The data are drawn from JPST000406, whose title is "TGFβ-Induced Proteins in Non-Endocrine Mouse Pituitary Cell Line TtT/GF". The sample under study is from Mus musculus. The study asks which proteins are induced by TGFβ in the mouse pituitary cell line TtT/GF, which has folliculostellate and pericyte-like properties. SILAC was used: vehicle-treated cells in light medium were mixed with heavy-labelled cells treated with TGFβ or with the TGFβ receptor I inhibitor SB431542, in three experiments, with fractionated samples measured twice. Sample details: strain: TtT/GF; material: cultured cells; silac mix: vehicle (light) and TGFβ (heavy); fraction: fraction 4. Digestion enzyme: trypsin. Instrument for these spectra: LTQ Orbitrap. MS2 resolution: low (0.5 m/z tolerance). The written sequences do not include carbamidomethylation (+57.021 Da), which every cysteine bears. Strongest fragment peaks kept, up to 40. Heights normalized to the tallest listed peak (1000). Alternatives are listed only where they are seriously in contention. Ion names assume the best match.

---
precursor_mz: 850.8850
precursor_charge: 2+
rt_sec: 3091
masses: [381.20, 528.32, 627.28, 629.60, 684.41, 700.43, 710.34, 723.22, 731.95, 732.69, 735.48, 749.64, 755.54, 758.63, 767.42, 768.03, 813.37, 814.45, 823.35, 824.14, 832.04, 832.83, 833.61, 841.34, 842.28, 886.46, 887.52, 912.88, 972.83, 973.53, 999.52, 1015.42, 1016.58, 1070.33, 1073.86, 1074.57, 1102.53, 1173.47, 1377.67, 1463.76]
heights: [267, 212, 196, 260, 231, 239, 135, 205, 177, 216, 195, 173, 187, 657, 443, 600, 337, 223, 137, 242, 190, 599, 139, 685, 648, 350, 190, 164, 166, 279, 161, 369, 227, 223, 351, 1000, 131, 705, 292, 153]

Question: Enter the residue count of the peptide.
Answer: 15 residues long.

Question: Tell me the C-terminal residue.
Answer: The residue is lysine (K).

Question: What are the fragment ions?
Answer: 755.54 = y7, 973.53 = y9, 1074.57 = y10, 1173.47 = y11, 1377.67 = y13, 381.20 = b3, 528.32 = b4, 627.28 = b5, 710.34 = b6-H2O, 700.43 = a6

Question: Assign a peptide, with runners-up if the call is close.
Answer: CYGFVTMSTAEEATK(+6)
Chance of being right: 98%

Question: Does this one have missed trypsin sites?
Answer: No missed cleavages.

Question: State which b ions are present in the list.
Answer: b3, b4 and b5.

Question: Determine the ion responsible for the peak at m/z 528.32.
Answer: At m/z 528.32: b4, corresponding to the first 4 residues (CYGF), charge 1+.

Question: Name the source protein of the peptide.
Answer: Scaffold attachment factor B1 (Safb, D3YXK2), residues 470 to 484.